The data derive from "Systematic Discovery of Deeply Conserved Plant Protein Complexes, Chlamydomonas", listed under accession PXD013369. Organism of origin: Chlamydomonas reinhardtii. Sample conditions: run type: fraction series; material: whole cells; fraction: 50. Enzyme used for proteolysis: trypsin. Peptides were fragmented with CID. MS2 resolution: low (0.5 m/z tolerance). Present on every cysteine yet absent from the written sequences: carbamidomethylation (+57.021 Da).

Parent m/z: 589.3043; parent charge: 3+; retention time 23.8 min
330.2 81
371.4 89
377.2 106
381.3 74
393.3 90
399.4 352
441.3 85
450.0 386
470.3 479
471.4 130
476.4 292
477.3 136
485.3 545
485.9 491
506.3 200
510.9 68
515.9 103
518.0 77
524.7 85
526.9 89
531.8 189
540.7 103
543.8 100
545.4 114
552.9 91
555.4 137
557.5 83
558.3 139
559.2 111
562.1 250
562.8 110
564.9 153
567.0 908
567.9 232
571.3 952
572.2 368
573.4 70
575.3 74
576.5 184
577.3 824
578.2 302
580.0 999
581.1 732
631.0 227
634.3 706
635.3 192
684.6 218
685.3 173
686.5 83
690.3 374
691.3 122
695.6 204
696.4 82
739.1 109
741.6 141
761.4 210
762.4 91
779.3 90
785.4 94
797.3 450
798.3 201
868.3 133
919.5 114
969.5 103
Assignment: QLHHAVVLAYGAESDR
Certainty: very high, 99%
Lower-ranked matches: nothing close
PTMs: none; Chemical formula: C77H120N24O24; Precursor error: +0.2 ppm; Explained intensity: 40%; Bonds covered: 8 of 15; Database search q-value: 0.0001; Organism: Chlamydomonas reinhardtii
Peak labels: 377.2 y3+, 506.3 y4+, 577.3 y5+, 634.3 y6+, 797.3 y7+, 399.4 y7++, 868.3 y8+, 785.4 b7+, 393.3 b7++, 450.0 b8++, 969.5 b9+, 485.3 b9++, 567.0 b10++, 631.0 b12++, 695.6 b13++, 739.1 b14++, 578.2 y5+ isotope, 635.3 y6+ isotope, 798.3 y7+ isotope